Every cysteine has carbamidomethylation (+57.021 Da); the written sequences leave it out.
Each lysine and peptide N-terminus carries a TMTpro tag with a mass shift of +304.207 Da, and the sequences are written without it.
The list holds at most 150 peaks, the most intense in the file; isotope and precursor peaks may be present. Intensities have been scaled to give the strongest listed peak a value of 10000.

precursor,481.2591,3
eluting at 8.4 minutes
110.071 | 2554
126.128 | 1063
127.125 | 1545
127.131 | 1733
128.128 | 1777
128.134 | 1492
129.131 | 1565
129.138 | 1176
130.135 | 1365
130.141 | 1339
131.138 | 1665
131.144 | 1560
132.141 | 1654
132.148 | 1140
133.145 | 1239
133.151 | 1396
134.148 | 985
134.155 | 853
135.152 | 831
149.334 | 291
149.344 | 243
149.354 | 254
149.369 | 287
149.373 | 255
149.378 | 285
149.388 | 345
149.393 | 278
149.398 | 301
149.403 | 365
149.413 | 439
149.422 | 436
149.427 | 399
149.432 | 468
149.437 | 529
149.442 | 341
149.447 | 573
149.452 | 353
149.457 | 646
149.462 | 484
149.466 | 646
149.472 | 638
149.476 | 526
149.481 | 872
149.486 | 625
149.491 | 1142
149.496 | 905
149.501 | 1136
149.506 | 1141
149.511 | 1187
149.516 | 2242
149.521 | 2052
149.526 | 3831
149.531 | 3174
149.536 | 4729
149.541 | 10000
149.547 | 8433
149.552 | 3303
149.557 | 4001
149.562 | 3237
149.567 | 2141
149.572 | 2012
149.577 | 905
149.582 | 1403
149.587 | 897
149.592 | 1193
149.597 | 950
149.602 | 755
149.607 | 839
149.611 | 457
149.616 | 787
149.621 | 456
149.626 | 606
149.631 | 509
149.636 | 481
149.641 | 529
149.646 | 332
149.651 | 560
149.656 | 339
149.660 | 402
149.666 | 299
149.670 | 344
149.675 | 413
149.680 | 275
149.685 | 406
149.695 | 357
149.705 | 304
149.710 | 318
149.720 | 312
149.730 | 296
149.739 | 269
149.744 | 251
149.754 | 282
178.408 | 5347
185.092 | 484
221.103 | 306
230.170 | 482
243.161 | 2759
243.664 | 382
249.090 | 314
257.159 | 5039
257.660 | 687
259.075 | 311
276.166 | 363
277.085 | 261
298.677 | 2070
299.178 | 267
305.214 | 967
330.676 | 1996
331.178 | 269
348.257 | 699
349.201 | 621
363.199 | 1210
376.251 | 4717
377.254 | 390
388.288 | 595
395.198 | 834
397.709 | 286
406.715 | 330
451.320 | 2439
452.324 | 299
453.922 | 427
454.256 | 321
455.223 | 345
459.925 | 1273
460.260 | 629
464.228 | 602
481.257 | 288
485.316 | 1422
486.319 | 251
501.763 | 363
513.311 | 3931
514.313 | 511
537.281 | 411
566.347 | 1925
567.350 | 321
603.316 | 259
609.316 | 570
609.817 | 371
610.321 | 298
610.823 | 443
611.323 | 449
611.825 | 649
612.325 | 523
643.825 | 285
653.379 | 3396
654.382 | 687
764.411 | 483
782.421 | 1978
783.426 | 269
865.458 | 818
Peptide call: AHM[Oxidation]ESDK
Confidence: 99%
Calculated mass: 1440.7528 Da | Error: +1.8 ppm | Explained intensity: 38% | Cleavages seen: 6 of 6 | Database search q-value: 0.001 | Organism: Homo sapiens | Observed mass: 1440.755 Da
Marked peaks:
H immonium	110.071
tag reporter	126.128
tag reporter	127.125
tag reporter	127.131
tag reporter	128.128
tag reporter	128.134
tag reporter	129.131
tag reporter	129.138
tag reporter	130.135
tag reporter	130.141
tag reporter	131.138
tag reporter	131.144
tag reporter	132.141
tag reporter	132.148
tag reporter	133.145
tag reporter	133.151
tag reporter	134.148
tag reporter	134.155
tag reporter	135.152
b(2)^2	257.159
b(2)^2+i	257.660
whole tag	305.214
b(3)^2	330.676
b(3)^2+i	331.178
a(1)	348.257
b(1)	376.251
b(1)+i	377.254
b(4)^2	395.198
y(1)	451.320
y(1)+i	452.324
p-CH4SO^3	459.925
p-CH4SO^3+i	460.260
p^3	481.257
a(2)	485.316
a(2)+i	486.319
b(2)	513.311
b(2)+i	514.313
y(2)	566.347
y(2)+i	567.350
y(3)	653.379
y(3)+i	654.382
y(4)-H2O	764.411
y(4)	782.421
y(4)+i	783.426
y(5)-CH4SO	865.458

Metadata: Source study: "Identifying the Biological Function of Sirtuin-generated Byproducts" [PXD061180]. Sample origin: Homo sapiens. Conditions of this sample: strain: HCT116; material: cell lysate; extract: soluble fraction after 48-58 °C heat gradient; multiplexed treatments: water control, O-acetyl-ADP-ribose, ADP-ribose, nicotinamide, NAD, AMP (1 mM each). For digestion, trypsin was used. The instrument was Orbitrap Fusion Lumos, and the fragmentation method was HCD.